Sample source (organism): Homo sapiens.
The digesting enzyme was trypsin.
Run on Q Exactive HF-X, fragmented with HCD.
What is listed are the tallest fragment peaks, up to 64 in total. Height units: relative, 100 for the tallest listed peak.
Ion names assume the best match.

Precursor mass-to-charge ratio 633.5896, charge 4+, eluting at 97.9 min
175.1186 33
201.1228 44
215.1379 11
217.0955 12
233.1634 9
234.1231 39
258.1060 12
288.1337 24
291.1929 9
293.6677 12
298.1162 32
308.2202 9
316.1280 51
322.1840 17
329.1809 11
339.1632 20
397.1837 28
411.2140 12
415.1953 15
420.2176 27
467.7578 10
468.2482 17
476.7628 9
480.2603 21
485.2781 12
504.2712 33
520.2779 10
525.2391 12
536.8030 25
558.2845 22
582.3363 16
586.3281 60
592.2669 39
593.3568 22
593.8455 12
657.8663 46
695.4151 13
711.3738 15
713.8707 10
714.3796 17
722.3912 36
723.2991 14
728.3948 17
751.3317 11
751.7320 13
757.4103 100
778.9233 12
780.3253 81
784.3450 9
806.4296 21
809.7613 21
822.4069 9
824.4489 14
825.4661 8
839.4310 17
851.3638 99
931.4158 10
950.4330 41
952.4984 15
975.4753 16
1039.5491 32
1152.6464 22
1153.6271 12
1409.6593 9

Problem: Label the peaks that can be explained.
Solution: {"175.1186": "y1", "480.2603": "y7 2+", "536.8030": "y8 2+", "593.3568": "y9 2+", "657.8663": "y10 2+", "722.3912": "y11 2+", "778.9233": "y12 2+", "728.3948": "y17 3+", "757.4103": "y18 3+", "806.4296": "y19 3+", "975.4753": "b8", "713.8707": "y11-NH3 2+", "714.3796": "b6-NH3", "234.1231": "a2", "329.1809": "LTN internal"}

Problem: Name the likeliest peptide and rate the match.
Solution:
#1 NFSLRLDELEELLTNNRIWR - 0.99

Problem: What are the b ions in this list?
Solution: b8.

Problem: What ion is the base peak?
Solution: Peak at m/z 757.4103, assigned y18 3+: the last 18 residues (SLRLDELEELLTNNRIWR), charge 3+.

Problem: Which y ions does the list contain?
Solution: y1, y7, y8, y9, y10, y11, y12, y17, y18 and y19.